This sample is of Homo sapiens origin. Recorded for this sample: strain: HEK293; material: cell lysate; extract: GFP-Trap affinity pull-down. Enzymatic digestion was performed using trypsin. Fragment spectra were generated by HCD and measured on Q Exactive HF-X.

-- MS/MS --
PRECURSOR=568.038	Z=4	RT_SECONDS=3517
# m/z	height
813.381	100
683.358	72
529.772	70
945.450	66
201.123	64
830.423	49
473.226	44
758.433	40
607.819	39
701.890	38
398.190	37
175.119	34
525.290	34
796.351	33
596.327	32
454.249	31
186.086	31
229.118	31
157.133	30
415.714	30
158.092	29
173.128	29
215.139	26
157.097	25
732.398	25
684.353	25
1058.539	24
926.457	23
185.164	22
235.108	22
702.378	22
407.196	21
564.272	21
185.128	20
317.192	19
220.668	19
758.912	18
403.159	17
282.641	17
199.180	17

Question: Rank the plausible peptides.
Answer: QSRPGTADLEGVIDFSAAHAAR
Posterior probability: 0.99

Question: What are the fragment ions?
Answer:
internal GV 157.097
y1-NH3 158.092
y1 175.119
internal DL-CO 201.123
internal DL 229.118
internal FS 235.108
y3 317.192
b8-H2O^2 398.190
b8^2 407.196
y8^2 415.714
y4 454.249
y9^2 473.226
y5 525.290
y10^2 529.772
y6 596.327
y12^2 607.819
y7 683.358
b8-NH3 796.351
b8 813.381
y8 830.423
b9 926.457
y9 945.450
y10 1058.539

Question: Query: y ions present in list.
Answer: y1, y3, y4, y5, y6, y7, y8, y9, y10 and y12.

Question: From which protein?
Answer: Nucleic acid dioxygenase ALKBH1 (ALKBH1, Q13686), residues 32 to 53.

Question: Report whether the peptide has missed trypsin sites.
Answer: No.

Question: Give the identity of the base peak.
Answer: Peak m/z 813.381 -> b8: the first 8 residues (QSRPGTAD), charge 1+.